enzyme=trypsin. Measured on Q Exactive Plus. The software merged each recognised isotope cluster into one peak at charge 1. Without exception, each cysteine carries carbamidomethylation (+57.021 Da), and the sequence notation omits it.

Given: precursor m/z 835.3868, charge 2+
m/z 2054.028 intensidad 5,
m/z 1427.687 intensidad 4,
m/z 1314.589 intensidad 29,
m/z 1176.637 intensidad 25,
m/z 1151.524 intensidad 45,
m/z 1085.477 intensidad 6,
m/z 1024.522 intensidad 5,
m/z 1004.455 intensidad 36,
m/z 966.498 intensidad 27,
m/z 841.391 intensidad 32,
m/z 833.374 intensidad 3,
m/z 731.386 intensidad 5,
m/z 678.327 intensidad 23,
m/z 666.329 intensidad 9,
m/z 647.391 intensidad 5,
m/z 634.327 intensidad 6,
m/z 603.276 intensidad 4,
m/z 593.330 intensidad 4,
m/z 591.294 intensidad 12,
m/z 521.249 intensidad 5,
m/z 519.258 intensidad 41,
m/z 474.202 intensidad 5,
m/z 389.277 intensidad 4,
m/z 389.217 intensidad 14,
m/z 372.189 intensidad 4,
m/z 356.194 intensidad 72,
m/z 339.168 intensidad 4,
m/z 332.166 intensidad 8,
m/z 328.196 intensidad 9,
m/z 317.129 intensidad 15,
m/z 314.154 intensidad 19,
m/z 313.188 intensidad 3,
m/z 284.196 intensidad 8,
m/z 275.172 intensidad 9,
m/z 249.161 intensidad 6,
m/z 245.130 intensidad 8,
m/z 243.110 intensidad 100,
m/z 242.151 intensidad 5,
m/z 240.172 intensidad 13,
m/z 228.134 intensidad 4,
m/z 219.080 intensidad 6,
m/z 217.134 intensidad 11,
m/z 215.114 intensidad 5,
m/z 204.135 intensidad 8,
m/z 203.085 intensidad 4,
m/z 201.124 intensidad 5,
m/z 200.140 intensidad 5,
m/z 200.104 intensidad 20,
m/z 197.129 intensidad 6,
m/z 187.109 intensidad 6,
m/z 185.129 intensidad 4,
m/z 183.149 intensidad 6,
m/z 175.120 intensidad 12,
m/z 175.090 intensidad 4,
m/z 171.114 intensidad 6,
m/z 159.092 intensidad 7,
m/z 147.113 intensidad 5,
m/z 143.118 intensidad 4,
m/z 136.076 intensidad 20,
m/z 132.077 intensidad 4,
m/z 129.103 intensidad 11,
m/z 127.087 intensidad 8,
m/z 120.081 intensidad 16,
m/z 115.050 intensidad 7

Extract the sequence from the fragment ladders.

Precursor record: m/z 835.3868 | charge 2+ | neutral mass 1668.759 Da.

y-ion series, C-terminus onward, starting at 19.018 (water plus a proton):
y1 147.113: +128.095 = K
y2 204.135: +57.022 = G
y3 275.172: +71.037 = A
y4 389.217: +114.045 = N
y6 591.294: +202.077 = a mass that would fit A + M, or D + S, or T + T
y7 678.327: +87.033 = S
y8 841.391: +163.064 = Y
y9 1004.455: +163.064 = Y
y10 1151.524: +147.069 = F
y11 1314.589: +163.065 = Y
Subtract the last y ion from the whole peptide (MH+): 355.18 = an open gap

Beginning at a proton (1.007), read the b ions from the N-terminus:
b(n) 115.050: +114.043 = maybe N, or G + G
b(n) 243.110: +128.060 = Q
b(n) 356.194: +113.084 = L/I
b(n) 519.258: +163.064 = Y
b(n) 666.329: +147.071 = F

Reading, N- to C-terminus: [114.043 Da]QLYFYYS[202.077 Da]NAGK (unresolved stretches are given as masses). L stands for leucine or isoleucine, which have the same mass.

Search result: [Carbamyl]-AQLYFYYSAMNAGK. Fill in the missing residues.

Gap 114.043 -> [Carbamyl]-A (114.043)
Gap 202.077 -> AM (202.078)
Total: 1668.761 Da calculated, 1668.759 Da from the precursor.

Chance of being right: 90%
Explained peaks: b1 at 115.050, immonium F at 120.081, y1-H2O at 129.103, immonium Y at 136.076, y1 at 147.113, int. AM-CO at 175.090, y2-NH3 at 187.109, int. AM at 203.085, y2 at 204.135, a2 at 215.114, int. QL at 242.151, b2 at 243.110, y3 at 275.172, int. AMN at 317.129, a3 at 328.196, b3-NH3 at 339.168, b3 at 356.194, y4-NH3 at 372.189, y4 at 389.217, int. YFY at 474.202, b4 at 519.258, y6 at 591.294, b5 at 666.329, y7 at 678.327, y8 at 841.391, y9 at 1004.455, y10 at 1151.524, y11 at 1314.589